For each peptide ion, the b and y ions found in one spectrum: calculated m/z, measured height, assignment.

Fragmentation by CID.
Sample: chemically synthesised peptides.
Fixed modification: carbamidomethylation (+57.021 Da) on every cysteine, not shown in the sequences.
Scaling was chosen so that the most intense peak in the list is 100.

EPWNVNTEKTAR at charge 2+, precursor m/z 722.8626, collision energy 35
347.204: 16% y3
475.299: 23% y4
516.775: 13% y9++
604.341: 13% y5
609.815: 55% y10++
626.293: 10% b5
658.341: 90% y11++
705.389: 100% y6
819.432: 65% y7
841.384: 26% b7
918.500: 23% y8
970.427: 3% b8
1032.543: 16% y9
1218.623: 3% y10
1270.606: 3% b11

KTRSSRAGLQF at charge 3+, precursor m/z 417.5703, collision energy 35
166.086: 15% y1
479.283: 14% b9++
535.287: 35% y5
543.312: 100% b10++
561.804: 8% y10++

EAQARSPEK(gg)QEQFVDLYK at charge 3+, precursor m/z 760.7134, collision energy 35
269.647: 3% y4++
278.646: 3% b5++
310.176: 12% y2
319.181: 3% y5++
329.146: 5% b3
370.688: 1% b7++
400.183: 2% b4
423.260: 36% y3
435.209: 41% b8++
521.266: 7% y8++
538.287: 96% y4
556.284: 61% b5
585.295: 15% y9++
620.307: 30% b10++
637.356: 43% y5
643.316: 37% b6
684.829: 36% b11++
706.364: 82% y10++
740.369: 34% b7
748.858: 48% b12++
770.886: 14% y11++
784.424: 74% y6
819.412: 32% y12++
822.392: 15% b13++
862.928: 58% y13++
869.411: 52% b8
871.926: 38% b14++
912.483: 52% y7
929.440: 31% b15++
940.979: 45% y14++
976.497: 63% y15++
985.982: 29% b16++
1040.526: 31% y16++
1041.525: 100% y8
1067.514: 20% b17++
1076.045: 5% y17++
1111.549: 11% b9
1169.584: 37% y9
1239.608: 2% b10
1411.722: 8% y10

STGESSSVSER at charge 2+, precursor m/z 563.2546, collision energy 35
175.119: 20% y1
189.087: 14% b2
246.108: 6% b3
375.151: 24% b4
376.183: 8% y7++
391.194: 59% y3
440.704: 10% y8++
462.183: 20% b5
469.215: 100% y9++
490.262: 59% y4
519.739: 24% y10++
549.215: 35% b6
577.294: 27% y5
636.247: 8% b7
664.326: 31% y6
735.316: 10% b8
751.358: 73% y7
880.401: 18% y8
937.422: 55% y9
951.390: 8% b10

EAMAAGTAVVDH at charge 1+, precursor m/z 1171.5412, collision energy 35
370.172: 16% y3
469.241: 42% y4
474.202: 9% b5
531.223: 7% b6
540.278: 40% y5
632.271: 14% b7
641.325: 23% y6
698.347: 74% y7
703.308: 49% b8
769.384: 74% y8
802.376: 100% b9
840.421: 51% y9
901.445: 60% b10
971.461: 58% y10
1016.472: 58% b11
1042.499: 33% y11

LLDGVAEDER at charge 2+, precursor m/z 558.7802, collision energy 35
175.119: 3% y1
227.175: 19% b2
304.162: 21% y2
342.202: 12% b3
388.183: 2% y7++
399.224: 4% b4
419.188: 9% y3
445.696: 5% y8++
498.292: 35% b5
502.238: 7% y9++
548.231: 18% y4
569.329: 5% b6
619.268: 100% y5
698.372: 5% b7
718.337: 9% y6
775.358: 22% y7
813.399: 19% b8
890.385: 98% y8
942.441: 3% b9
1003.469: 4% y9

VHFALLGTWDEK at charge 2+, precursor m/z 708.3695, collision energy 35
237.135: 31% b2
276.155: 6% y2
384.203: 33% b3
391.182: 4% y3
455.240: 10% b4
568.324: 31% b5
577.262: 9% y4
635.317: 1% b11++
658.835: 55% y11++
678.309: 15% y5
681.408: 64% b6
735.331: 77% y6
738.430: 9% b7
839.477: 6% b8
848.415: 41% y7
961.499: 28% y8
1025.557: 4% b9
1032.536: 44% y9
1140.584: 15% b10
1179.604: 100% y10
1269.626: 10% b11

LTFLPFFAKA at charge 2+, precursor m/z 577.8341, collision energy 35
215.139: 15% b2
218.150: 6% y2
289.187: 3% y3
340.692: 8% y6++
362.207: 15% b3
397.234: 2% y7++
436.255: 4% y4
470.768: 16% y8++
475.292: 35% b4
521.292: 10% y9++
533.310: 16% b9++
680.377: 100% y6
719.413: 5% b6
793.461: 24% y7
866.481: 4% b7
937.518: 18% b8
940.529: 82% y8
1041.577: 6% y9